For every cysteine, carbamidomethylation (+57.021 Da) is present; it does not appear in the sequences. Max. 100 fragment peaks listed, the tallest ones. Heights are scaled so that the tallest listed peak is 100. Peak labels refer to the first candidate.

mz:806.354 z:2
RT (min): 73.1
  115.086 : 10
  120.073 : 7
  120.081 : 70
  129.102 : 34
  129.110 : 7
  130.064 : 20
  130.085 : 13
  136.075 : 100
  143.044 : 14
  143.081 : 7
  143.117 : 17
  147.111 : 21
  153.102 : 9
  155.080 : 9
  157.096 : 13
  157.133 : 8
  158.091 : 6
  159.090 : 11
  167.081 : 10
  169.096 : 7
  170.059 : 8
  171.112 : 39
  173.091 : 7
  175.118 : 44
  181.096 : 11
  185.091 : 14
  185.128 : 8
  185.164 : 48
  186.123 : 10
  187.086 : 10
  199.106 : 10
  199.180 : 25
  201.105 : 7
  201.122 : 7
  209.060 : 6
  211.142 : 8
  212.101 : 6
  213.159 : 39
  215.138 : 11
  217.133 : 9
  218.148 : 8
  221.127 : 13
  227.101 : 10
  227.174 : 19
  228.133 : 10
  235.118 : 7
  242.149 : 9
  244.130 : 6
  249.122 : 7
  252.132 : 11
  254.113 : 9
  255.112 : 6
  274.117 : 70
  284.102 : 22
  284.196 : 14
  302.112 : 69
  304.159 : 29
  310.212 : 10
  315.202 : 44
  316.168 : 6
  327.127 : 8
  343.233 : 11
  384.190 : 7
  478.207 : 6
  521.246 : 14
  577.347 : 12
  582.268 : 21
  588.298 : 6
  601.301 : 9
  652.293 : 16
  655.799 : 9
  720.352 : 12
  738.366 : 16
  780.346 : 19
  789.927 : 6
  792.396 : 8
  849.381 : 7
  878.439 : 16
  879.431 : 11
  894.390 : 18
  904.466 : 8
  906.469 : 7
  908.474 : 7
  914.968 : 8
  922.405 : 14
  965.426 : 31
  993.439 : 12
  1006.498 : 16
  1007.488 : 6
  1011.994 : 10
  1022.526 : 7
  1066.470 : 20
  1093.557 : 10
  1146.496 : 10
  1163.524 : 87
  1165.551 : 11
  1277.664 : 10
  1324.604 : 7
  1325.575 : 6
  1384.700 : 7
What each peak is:
immonium F	120.081
y1-17	158.091
immonium W	159.090
y1	175.118
a2	274.117
b2-18	284.102
b2	302.112
y4	521.246
y10^2	582.268
y5	652.293
y11^2	655.799
y6	780.346
y7	894.390
y8	965.426
y9	1066.470
y10-17	1146.496
y10	1163.524
Suggested sequence: DWFPTANQMSCVR, probability 0.99
Modified residues: only the fixed ones; Molecular formula: C69H102N20O21S2; Bonds covered: 9 of 12; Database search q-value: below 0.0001; Source protein: Uncharacterized protein (NITMOv2_0131, A0A0K2G6H1); Residues: 19-31; Organism: Nitrospira moscoviensis
Probable second peptide in the scan: TFSTGVNGTPMPSFADSTTVDER, 3+, precursor 806.37. Ions: b2 249.122, y2 304.159, y6 720.352, y8 922.405, y9 993.439, y12 1324.604

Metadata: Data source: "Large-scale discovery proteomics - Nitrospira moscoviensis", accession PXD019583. Material from Nitrospira moscoviensis was analysed. The sample: run type: fraction series; strain: M-1; genome: NZ_CP011801.1; material: cells; medium: NOB mineral salts medium with nitrite; setting: membrane bioreactor, steady state; extract: soluble protein fraction, high pH reversed-phase fractionated; fraction: high pH fraction 6. Protein cleavage by trypsin. Instrument of acquisition: Q Exactive.